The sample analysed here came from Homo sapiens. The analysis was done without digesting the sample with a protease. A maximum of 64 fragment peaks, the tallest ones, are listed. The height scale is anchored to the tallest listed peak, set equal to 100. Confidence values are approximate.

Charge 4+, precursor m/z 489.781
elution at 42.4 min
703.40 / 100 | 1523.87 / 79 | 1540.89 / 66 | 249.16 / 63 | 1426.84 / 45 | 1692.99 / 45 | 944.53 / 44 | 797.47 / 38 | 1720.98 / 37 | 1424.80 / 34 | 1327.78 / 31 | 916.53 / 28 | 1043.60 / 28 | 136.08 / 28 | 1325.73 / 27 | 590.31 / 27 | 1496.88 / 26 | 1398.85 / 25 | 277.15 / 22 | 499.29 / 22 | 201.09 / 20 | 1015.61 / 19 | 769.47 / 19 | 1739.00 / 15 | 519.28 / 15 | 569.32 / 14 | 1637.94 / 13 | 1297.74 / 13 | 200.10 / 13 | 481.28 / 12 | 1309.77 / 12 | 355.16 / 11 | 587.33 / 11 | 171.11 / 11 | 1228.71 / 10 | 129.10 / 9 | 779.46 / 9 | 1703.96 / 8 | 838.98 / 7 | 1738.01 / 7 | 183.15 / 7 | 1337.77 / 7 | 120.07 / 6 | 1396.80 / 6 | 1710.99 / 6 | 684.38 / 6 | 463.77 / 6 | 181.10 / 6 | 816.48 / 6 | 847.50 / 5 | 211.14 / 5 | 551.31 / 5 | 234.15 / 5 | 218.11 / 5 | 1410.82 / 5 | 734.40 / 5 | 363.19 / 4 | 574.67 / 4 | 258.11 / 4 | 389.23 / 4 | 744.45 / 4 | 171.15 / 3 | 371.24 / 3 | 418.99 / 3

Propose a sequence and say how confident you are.
- RNTKSPLFVGKVVNPTQA (prob. 0.99)

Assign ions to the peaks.
b14-NH3 1523.87
b14 1540.89
b13 1426.84
b8 944.53
b7 797.47
b16-H2O 1720.98
b12 1327.78
a8 916.53
b9 1043.60
a13 1398.85
y2-NH3 201.09
a9 1015.61
a7 769.47
b16 1739.00
b5-H2O 569.32
b15 1637.94
y2-H2O 200.10
b12-H2O 1309.77
b5 587.33
b11 1228.71
b7-H2O 779.46
internal PL-CO 183.15
b6 684.38
b8-H2O(2+) 463.77
internal PL 211.14
y2 218.11

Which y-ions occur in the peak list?
y2.

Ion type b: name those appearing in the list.
b5, b6, b7, b8, b9, b11, b12, b13, b14, b15 and b16.

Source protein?
Alpha-1-antiproteinase (SERPINA1, P34955, Bos taurus), residues 399 to 416.

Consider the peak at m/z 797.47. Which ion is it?
The ion b7 gives the peak at m/z 797.47; it corresponds to the first 7 residues (RNTKSPL), charge 1+.